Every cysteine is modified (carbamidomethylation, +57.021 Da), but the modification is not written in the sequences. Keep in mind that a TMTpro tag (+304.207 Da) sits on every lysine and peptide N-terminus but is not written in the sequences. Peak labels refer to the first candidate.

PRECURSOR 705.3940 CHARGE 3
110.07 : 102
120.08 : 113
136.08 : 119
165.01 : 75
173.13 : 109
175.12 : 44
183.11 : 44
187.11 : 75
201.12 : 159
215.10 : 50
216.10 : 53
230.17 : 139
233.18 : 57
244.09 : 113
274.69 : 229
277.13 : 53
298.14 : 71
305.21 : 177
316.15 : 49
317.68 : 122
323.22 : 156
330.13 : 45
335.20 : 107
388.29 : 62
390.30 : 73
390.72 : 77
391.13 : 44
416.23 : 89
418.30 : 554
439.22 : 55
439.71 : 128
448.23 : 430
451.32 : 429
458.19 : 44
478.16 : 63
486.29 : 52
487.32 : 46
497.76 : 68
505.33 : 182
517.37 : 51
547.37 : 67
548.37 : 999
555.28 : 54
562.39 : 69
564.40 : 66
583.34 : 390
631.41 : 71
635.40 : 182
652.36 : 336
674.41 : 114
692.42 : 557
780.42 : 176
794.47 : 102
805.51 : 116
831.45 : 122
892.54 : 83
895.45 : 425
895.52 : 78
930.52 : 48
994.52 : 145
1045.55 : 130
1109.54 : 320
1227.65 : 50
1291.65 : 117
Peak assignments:
451.32	y1
548.37	y2
274.69	y2^2+
635.40	y3
692.42	y4
805.51	y5
892.54	y6
418.30	b1
505.33	b2
652.36	b3
780.42	b4
895.45	b5
994.52	b6
1109.54	b7
674.41	y4-H2O
487.32	b2-H2O
831.45	b5-CH4SO
930.52	b6-CH4SO
1045.55	b7-CH4SO
1291.65	b9-H2O
390.30	a1
173.13	internal LS-CO
183.11	internal LS-H2O
187.11	internal DV-CO
201.12	internal LS
215.10	internal DV
216.10	internal QD-CO
244.09	internal QD
298.14	internal DLS-H2O
316.15	internal DLS
330.13	internal DVD
391.13	internal M(ox)QD
458.19	internal QDVD
478.16	internal SM(ox)QD
305.21	cleaved tag
Rank 1: ISM(ox)QDVDLSLGSPK
Match probability: 99%
Other possibilities: none
PTMs: oxidation on M3
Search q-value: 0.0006
Protein: Neuroblast differentiation-associated protein AHNAK (AHNAK, Q09666)
Residues: 500-513
Protein's organism: Homo sapiens

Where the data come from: Organism(s): Homo sapiens. Digest: trypsin. These are HCD spectra acquired on Orbitrap Exploris 480.